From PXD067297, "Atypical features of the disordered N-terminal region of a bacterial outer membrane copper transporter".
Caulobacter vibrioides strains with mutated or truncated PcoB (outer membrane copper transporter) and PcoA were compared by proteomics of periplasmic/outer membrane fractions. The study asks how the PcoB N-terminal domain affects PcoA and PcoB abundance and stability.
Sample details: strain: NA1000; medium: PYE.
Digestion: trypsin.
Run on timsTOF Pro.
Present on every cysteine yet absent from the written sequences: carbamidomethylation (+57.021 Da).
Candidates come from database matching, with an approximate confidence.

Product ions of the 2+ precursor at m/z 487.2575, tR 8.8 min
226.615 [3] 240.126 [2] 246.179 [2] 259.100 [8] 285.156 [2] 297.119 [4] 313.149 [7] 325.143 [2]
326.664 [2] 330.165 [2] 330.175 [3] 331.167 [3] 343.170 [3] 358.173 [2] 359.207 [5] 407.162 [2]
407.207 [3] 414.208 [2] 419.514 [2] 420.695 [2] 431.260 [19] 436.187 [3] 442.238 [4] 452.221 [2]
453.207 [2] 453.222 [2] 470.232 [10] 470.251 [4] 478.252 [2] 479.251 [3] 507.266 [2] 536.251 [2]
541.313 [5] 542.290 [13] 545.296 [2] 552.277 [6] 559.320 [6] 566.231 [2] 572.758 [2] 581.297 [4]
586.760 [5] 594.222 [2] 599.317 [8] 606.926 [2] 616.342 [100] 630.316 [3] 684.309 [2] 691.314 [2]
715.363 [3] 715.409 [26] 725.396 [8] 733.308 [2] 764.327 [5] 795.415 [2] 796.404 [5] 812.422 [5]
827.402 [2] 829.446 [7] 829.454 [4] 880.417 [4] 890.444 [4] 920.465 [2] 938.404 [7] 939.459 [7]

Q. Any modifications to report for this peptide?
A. No modification to report.

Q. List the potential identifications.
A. GSNVGQGQVK (firm)

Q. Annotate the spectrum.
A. y(2) 246.179; y(4) 431.260; y(5) 559.320; y(6) 616.342; y(7) 715.409; y(8) 829.454; b(4) 358.173; b(9) 827.402; y(5)-NH3 542.290; y(6)-NH3 599.317; y(8)-NH3 812.422; a(4) 330.175; prec-H2O^2+ 478.252; int. VGQ 285.156

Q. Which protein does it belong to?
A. Curli production assembly/transport component csgg (CCNA_02207, A0A0H3CBG3), residues 112 to 121.

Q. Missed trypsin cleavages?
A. The peptide contains none.

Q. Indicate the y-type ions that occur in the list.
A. y2, y4, y5, y6, y7 and y8.